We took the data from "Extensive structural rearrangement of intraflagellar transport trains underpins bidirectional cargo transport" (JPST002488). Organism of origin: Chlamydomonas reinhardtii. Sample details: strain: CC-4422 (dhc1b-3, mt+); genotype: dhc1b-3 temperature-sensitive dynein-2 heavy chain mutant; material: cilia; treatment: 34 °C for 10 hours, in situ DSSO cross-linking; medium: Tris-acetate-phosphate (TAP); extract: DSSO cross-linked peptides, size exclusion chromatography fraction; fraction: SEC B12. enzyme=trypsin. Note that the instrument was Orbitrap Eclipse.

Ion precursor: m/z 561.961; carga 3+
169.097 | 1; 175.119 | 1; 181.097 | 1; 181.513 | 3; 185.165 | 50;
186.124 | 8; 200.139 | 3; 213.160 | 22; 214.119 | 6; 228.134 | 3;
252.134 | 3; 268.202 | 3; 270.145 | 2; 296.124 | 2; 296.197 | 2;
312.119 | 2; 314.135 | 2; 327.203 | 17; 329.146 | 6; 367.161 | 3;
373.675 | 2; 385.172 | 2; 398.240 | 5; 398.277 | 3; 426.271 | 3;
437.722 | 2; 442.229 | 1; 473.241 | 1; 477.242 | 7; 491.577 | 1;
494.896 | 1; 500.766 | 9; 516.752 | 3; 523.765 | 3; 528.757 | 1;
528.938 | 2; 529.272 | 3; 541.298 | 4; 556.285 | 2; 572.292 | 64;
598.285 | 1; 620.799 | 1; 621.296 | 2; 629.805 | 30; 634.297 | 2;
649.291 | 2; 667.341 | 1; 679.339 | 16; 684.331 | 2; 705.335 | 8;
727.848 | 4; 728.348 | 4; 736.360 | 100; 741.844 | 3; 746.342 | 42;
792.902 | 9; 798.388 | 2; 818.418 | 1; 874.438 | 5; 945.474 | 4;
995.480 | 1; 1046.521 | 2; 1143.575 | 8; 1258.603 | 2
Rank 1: VINVDPTAKPGDNSTR
Confidence in the match: 99%
PTMs: none | Elemental formula: C70H118N22O26 | Intensity explained: 90% | Protein: Cilia- and flagella-associated protein 299 (CHLRE_11g482200v5, A0A2K3D8T3) | Taxon: Chlamydomonas reinhardtii | Precursor neutral mass: 1682.861 Da | Order not shown by the fragments: G11-D12, N13-T15
Matched peaks:
175.12	y1
185.17	a2
186.12	int NV-CO
200.14	int AK
213.16	b2
214.12	int NV
228.13	int IN
252.13	int PTA-H2O
270.15	int PTA
296.12	int DPT-H2O
314.14	int DPT
327.20	b3
329.15	int NVD
373.68	y7^2+
385.17	int DPTA
398.24	int PTAK
398.28	a4
426.27	b4
437.72	y8^2+
442.23	int INVD
473.24	y9^2+
477.24	y4
523.77	y10^2+
528.94	y15^3+
529.27	y15^3+ isotope
541.30	b5
556.29	parent-NH3^3+
572.29	y11^2+
620.80	y12-H2O^2+
621.30	y12-NH3^2+
629.81	y12^2+
649.29	y6
679.34	y13^2+
727.85	y14-NH3^2+
728.35	y14-NH3^2+ isotope
736.36	y14^2+
746.34	y7
792.90	y15^2+
874.44	y8
945.47	y9
1046.52	y10
1143.58	y11
1258.60	y12